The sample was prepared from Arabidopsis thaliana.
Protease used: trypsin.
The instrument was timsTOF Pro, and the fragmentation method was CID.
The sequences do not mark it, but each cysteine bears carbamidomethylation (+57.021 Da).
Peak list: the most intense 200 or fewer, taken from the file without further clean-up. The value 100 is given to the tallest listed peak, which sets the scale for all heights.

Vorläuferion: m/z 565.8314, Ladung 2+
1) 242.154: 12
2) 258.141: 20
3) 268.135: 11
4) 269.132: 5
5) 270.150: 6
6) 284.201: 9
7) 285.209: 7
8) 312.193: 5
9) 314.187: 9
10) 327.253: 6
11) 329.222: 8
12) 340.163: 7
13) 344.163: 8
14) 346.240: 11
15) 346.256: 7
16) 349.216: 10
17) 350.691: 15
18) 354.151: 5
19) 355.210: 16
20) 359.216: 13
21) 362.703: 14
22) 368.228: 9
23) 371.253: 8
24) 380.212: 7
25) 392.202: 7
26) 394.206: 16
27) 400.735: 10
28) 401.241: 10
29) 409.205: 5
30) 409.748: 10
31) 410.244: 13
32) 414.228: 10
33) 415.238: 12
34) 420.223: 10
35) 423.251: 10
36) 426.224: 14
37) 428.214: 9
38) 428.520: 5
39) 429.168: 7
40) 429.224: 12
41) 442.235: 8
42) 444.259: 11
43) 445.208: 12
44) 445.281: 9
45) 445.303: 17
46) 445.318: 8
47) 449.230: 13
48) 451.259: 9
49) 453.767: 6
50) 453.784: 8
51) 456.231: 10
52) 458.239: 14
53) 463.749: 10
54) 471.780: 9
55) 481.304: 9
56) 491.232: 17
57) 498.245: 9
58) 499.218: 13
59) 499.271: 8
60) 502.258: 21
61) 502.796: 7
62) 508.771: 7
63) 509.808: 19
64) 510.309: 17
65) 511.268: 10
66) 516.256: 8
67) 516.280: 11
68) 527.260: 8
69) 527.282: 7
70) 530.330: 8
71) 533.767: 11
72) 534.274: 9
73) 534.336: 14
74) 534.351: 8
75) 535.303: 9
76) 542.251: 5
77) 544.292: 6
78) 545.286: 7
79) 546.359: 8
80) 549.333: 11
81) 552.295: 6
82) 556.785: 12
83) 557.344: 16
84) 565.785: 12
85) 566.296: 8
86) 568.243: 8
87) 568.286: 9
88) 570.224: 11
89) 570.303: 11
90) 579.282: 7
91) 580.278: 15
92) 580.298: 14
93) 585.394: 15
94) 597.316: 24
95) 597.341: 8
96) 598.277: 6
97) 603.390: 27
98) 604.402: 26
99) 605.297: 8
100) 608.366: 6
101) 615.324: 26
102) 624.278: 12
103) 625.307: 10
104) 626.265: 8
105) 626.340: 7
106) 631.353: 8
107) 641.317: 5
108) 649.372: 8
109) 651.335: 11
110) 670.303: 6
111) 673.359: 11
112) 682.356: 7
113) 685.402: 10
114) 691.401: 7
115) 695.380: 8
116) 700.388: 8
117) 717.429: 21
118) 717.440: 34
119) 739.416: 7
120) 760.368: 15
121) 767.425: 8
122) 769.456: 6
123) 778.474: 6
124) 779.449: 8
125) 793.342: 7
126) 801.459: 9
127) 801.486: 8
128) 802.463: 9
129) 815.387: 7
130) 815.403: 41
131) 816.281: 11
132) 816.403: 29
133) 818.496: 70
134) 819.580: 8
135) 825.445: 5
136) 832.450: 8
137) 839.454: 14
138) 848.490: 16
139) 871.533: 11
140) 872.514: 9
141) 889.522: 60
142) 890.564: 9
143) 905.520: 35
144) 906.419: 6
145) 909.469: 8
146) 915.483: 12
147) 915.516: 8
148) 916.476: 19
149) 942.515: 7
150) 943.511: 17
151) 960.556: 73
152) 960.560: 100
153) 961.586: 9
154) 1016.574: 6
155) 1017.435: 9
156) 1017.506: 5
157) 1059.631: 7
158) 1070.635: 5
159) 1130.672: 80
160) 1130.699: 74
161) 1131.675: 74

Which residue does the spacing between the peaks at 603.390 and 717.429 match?
Observed difference: 114.039. Matching residue: asparagine (N). Residue mass: 114.043.

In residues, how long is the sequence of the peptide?
It contains 12 residues.

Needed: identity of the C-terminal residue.
Lysine, K.

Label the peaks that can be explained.
* 346.240 = y3
* 445.318 = y4
* 546.359 = y5
* 603.390 = y6
* 717.429 = y7
* 359.216 = y7(2+)
* 409.748 = y8(2+)
* 889.522 = y9
* 960.556 = y10
* 1059.631 = y11
* 242.154 = b3
* 414.228 = b5
* 329.222 = y3-NH3
* 801.459 = y8-NH3
* 400.735 = y8-H2O(2+)
* 943.511 = y10-NH3
* 471.780 = y10-H2O(2+)
* 568.286 = b7-NH3
* 802.463 = y8-NH3 M+1

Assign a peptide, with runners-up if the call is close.
AVAATNGTVAKK (prob. 99%)

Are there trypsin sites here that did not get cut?
Yes, 1: after K11.

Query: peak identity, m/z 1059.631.
mz=1059.631; ion=y11; description=the last 11 residues (VAATNGTVAKK), charge 1+

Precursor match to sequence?
Taking 565.8300 as the calculated m/z, the error equals +2.4 ppm.

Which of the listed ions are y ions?
y3, y4, y5, y6, y7, y8, y9, y10 and y11.